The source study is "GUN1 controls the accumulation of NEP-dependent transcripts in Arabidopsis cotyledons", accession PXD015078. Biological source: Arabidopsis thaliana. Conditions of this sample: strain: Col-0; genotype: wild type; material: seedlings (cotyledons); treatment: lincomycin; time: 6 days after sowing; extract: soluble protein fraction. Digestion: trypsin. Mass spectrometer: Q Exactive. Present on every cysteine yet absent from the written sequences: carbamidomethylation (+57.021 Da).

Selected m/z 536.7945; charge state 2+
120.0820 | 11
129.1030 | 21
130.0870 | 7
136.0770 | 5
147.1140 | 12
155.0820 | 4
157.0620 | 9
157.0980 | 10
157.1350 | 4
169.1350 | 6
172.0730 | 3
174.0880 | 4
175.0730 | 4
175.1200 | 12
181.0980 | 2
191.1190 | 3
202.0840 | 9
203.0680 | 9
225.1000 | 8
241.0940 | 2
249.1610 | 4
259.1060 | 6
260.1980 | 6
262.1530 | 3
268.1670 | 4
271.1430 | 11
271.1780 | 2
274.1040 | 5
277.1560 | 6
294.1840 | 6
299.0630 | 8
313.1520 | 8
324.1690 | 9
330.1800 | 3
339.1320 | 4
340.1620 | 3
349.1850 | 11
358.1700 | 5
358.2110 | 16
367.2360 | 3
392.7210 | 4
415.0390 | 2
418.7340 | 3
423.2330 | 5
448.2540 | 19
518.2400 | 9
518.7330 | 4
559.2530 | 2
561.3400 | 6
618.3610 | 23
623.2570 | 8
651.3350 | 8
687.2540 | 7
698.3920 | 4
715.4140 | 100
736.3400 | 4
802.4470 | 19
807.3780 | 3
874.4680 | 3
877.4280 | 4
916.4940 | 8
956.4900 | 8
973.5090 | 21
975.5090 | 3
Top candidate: VGNSPGIVSSR
Confidence: 99%
Mods: none | Monoisotopic mass: 1071.5673 Da | Precursor mass error: +6.7 ppm | Explained intensity: 65% | Bond coverage: 10 of 10
Assignments:
175.12	y1
262.15	y2
349.19	y3
448.25	y4
561.34	y5
618.36	y6
715.41	y7
358.21	y7^2
802.45	y8
916.49	y9
973.51	y10
157.10	b2
271.14	b3
358.17	b4
698.39	y7-NH3
392.72	y8-H2O^2
956.49	y10-NH3
340.16	b4-H2O
129.10	a2
330.18	a4
155.08	int. PG
157.06	int. SS-H2O
172.07	int. GN
174.09	int. NS-CO
175.07	int. SS
202.08	int. NS
241.09	int. GNS-H2O
259.11	int. GNS
268.17	int. PGI
367.24	int. PGIV